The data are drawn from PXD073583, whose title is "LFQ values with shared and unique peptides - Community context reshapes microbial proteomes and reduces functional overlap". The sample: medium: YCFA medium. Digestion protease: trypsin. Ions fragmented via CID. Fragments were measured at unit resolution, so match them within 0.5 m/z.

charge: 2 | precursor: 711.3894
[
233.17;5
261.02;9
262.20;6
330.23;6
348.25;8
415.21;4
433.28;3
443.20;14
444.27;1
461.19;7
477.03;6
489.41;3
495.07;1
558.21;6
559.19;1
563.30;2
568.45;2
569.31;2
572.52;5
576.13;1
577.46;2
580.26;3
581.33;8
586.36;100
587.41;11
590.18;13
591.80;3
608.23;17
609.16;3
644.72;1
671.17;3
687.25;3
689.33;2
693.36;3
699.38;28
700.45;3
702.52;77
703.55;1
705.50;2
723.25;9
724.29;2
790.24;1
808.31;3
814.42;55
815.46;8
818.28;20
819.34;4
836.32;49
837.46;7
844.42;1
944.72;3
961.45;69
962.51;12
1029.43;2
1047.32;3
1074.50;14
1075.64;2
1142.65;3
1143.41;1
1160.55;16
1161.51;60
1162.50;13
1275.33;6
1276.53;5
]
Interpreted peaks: [(586.36, "y5"), (699.38, "y6 +I"), (814.42, "y7 +D"), (961.45, "y8 +F"), (1074.50, "y9 +L"), (1161.51, "y10 +S"), (581.33, "y10 2+"), (261.02, "b2 +FL"), (348.25, "b3 +S"), (461.19, "b4 +L"), (608.23, "b5 +F"), (723.25, "b6 +D"), (836.32, "b7 +I"), (1047.32, "b9 +PN"), (1160.55, "b10 +L"), (330.23, "b3-H2O"), (443.20, "b4-H2O"), (590.18, "b5-H2O"), (818.28, "b7-H2O"), (1029.43, "b9-H2O"), (1142.65, "b10-H2O"), (233.17, "a2"), (433.28, "a4"), (580.26, "a5"), (808.31, "a7"), (702.52, "precursor-H2O 2+"), (444.27, "b4-H2O iso1"), (587.41, "y5 iso1"), (609.16, "b5 iso1"), (700.45, "y6 iso1"), (724.29, "b6 iso1"), (815.46, "y7 iso1"), (819.34, "b7-H2O iso1"), (837.46, "b7 iso1"), (962.51, "y8 iso1"), (1075.64, "y9 iso1"), (1162.50, "y10 iso1")]
Candidate sequences:
- FLSLFDIPNLDK - 99%
Modifications: none
Chemical formula: C68H104N14O19
Explained intensity: 90%
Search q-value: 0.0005
Protein: Uncharacterized protein (SAMN02745229_04058, A0A1M6GAR0)
Residues: 445-456
Order not fixed by the main ion series: F1-L2, P8-N9, D11-K12